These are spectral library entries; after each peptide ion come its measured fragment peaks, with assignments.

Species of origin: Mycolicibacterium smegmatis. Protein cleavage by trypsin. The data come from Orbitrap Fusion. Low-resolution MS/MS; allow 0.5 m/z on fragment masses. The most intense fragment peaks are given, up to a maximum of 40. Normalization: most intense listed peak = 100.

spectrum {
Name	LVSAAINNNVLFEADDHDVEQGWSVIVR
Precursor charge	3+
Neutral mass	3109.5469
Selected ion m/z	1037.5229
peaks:
129.1 <27>
136.1 <33>
157.1 <20> y1-H2O
159.1 <30> imm. W
175.2 <30> y1
183.1 <18>
185.2 <100> a2
187.1 <21>
201.0 <22>
213.2 <48> b2
214.1 <19>
229.1 <25>
230.1 <53>
258.2 <23>
300.2 <38> b3
315.2 <25>
316.1 <18>
343.2 <51> a4
371.3 <17>
387.2 <19> y3
414.2 <18>
442.2 <35> b5
443.3 <17>
539.2 <18>
555.4 <19>
774.5 <21>
816.5 <24> y7
817.5 <20>
863.5 <25> y15^2+
909.2 <23>
928.1 <38> y16^2+
944.4 <19> y8
1001.7 <23> y17^2+
1058.4 <69> y18^2+
1073.5 <21> y9
1108.1 <31>
1172.6 <19> y10
1270.8 <32>
1278.9 <27> y22^2+
1335.9 <18>
}
Match confidence: confident, 99%

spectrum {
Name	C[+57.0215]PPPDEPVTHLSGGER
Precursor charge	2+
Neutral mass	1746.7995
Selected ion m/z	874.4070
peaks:
133.0 <19> a1
139.1 <10>
167.1 <12>
175.2 <11> y1
213.1 <11>
230.1 <19> a2
241.2 <7> b2-NH3
257.9 <6>
274.1 <6>
310.2 <9>
342.2 <5>
355.2 <18> b3
403.3 <7>
411.4 <5>
439.2 <10>
526.8 <5> y10^2+
582.5 <7> y11-H2O^2+
584.8 <5>
607.5 <6>
616.4 <9>
653.2 <6>
697.6 <20> y13^2+
737.0 <5> y14-H2O^2+
746.0 <100> y14^2+
746.8 <16>
755.4 <6> y7
794.7 <24> y15^2+
833.0 <5>
842.2 <13>
856.6 <17> y8
857.5 <5> y8 isotope
865.8 <16>
929.6 <7>
1030.5 <11>
1052.6 <32> y10
1053.5 <8> y10 isotope
1167.5 <9>
1181.6 <13> y11
1393.7 <13> y13
1490.8 <5> y14
}
Match confidence: confident, 99%